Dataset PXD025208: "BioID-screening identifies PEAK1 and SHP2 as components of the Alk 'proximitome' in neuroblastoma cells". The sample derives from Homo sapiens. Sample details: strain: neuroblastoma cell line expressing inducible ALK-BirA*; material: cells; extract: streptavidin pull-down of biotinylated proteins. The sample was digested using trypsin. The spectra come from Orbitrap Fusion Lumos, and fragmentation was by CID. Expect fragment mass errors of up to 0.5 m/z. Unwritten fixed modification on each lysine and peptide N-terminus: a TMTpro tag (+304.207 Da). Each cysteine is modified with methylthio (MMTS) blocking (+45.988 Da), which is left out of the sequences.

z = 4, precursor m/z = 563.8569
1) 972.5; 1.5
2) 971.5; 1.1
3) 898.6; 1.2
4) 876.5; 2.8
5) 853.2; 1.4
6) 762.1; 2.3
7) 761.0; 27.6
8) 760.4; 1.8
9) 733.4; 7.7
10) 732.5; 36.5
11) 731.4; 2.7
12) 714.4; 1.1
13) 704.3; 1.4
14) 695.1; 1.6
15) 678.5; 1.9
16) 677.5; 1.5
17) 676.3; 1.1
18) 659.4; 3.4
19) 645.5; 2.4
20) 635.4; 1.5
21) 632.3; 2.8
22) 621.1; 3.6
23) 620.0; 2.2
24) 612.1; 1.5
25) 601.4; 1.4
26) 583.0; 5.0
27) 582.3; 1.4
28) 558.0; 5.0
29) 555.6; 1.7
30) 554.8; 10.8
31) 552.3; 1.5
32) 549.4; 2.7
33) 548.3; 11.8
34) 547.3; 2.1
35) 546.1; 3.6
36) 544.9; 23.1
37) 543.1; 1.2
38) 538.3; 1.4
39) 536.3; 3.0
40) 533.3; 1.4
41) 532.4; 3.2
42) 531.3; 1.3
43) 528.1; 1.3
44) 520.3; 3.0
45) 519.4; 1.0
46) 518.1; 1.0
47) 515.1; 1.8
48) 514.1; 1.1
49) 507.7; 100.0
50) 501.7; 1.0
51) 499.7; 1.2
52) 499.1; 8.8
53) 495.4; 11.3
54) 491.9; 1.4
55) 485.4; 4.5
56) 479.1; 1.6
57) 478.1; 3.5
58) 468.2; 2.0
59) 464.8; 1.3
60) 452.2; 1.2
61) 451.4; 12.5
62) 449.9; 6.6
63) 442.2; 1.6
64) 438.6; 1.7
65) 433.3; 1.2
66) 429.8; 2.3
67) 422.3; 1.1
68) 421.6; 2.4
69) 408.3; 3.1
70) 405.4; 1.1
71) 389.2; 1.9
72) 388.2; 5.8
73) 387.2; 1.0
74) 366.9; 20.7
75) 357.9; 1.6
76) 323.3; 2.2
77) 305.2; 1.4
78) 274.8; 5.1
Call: LEVTEIVKPSPK
Conf.: confident
PTMs: only the fixed ones | Chemical formula: C85[13C]21H181N17[15N]6O28 | Mass error: +0.5 ppm | Intensity explained: 40% | Backbone bonds with an ion: 6 of 11 | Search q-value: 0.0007 | Protein match: E3 ubiquitin-protein ligase RBBP6 (RBBP6, Q7Z6E9) | Location: 1170-1181
Fragment assignments: y4++ at 366.9, y1 at 451.4, y1 isotope at 452.2, b6++ at 495.4, b7++ at 544.9, y2 at 548.3, y2 isotope at 549.4, y5++ at 583.0, y6++ at 632.3, y4 at 732.5, y4 isotope at 733.4, b8++ at 761.0, b5 at 876.5